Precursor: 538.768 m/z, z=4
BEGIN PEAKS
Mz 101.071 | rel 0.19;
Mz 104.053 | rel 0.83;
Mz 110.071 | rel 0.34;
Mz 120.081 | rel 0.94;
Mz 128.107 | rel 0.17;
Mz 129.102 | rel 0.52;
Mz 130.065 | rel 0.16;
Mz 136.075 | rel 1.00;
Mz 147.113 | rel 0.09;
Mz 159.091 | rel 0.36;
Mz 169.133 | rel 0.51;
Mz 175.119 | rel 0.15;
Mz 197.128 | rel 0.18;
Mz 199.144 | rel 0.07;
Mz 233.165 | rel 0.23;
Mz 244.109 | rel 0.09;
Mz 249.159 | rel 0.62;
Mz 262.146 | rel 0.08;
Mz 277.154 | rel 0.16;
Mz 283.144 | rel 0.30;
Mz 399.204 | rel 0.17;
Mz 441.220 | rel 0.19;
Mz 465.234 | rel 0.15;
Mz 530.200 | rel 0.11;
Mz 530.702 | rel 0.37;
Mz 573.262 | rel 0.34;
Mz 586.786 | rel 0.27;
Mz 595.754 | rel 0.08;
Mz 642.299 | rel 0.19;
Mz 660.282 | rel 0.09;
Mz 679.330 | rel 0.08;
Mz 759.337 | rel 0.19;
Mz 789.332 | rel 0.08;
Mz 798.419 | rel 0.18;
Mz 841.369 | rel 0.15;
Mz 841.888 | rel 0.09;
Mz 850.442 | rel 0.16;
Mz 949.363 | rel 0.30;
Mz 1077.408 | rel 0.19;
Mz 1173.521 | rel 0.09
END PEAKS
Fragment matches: 175.12 [y1 +R], 441.22 [y3 +HE], 798.42 [y6 +TQK], 465.23 [y7++ +M], 586.79 [y9++ +GW], 679.33 [y11++ +GQ], 642.30 [y10-NH3++], 283.14 [a2], 244.11 [int(GW)], 101.07 [imm. Q], 104.05 [imm. M], 110.07 [imm. H], 120.08 [imm. F], 136.08 [imm. Y], 159.09 [imm. W]
Best hit: FYKENLGQGWMTQKHER
How sure: 90%
Molecular formula: C96H142N28O27S | Backbone bonds with an ion: 6 of 16 | Order not shown by the fragments: F1-L6, G7-Q8, G9-W10, T12-K14, H15-E16

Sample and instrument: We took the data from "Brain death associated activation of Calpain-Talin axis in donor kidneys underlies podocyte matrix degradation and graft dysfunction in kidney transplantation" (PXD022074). Species of origin: Homo sapiens. Conditions of this sample: run type: fraction series; material: kidney cortex biopsy, pooled; fraction: gel slice 14. The protease used was trypsin. Acquired on Q Exactive HF.